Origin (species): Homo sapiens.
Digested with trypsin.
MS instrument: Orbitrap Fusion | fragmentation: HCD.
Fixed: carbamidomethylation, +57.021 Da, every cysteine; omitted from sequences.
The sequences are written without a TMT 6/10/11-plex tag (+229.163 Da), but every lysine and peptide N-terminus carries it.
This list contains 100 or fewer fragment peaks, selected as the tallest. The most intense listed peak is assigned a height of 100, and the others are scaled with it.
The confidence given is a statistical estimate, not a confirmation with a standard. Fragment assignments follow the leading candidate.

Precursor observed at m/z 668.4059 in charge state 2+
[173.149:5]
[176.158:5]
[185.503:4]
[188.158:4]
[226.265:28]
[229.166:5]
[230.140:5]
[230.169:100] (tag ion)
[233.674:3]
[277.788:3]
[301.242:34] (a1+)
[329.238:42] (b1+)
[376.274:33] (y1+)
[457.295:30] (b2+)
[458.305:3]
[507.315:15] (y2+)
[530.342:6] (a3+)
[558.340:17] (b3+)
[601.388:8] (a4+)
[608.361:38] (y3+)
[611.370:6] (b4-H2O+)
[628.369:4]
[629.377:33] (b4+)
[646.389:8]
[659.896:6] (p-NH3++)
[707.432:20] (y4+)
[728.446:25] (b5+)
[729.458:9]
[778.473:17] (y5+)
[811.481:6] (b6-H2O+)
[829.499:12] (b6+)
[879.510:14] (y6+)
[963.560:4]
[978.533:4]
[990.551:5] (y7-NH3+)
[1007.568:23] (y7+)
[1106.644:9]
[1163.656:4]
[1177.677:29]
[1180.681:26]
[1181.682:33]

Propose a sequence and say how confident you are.
VQTAVTMK [0.99]

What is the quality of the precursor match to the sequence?
Calculated m/z 668.4072 implies an error of -1.9 ppm.

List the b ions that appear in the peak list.
b1, b2, b3, b4, b5 and b6.

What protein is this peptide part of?
Charged multivesicular body protein 1a (CHMP1A, Q9HD42), residues 76 to 83.

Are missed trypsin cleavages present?
No.